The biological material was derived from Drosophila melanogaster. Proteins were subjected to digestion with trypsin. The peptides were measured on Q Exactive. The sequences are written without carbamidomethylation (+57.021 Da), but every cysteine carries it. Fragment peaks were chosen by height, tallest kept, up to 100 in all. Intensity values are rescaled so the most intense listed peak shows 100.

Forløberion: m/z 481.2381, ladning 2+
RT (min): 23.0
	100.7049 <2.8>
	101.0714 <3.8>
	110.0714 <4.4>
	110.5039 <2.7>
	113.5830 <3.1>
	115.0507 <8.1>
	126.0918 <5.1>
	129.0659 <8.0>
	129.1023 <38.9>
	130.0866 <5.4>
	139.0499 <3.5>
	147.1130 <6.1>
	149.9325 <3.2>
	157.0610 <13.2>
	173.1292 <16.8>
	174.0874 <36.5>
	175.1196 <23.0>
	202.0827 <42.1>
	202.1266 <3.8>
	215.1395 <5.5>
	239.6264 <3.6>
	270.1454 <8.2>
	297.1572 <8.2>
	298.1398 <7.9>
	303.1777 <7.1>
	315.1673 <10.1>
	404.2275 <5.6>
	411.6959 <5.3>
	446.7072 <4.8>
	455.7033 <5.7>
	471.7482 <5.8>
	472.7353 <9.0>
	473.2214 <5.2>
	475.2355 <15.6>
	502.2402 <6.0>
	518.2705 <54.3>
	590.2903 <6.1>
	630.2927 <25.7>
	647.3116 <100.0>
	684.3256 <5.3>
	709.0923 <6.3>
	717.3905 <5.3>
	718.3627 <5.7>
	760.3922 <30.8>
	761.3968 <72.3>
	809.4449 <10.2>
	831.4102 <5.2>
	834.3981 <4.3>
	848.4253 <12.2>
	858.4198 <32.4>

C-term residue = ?
Residue: arginine (R).

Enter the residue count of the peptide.
8 residues.

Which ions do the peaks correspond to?
175.12 → y1 +R
303.18 → y2 +Q
404.23 → y3 +T
518.27 → y4 +N
647.31 → y5 +E
760.39 → y6 +L
202.08 → b2 +NS
315.17 → b3 +L
630.29 → y5-NH3
297.16 → b3-H2O
298.14 → b3-NH3
174.09 → a2
101.07 → immonium Q

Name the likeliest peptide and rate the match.
NSLENTQR (99%)

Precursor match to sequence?
Theoretical m/z = 481.2385, thus error = -0.9 ppm.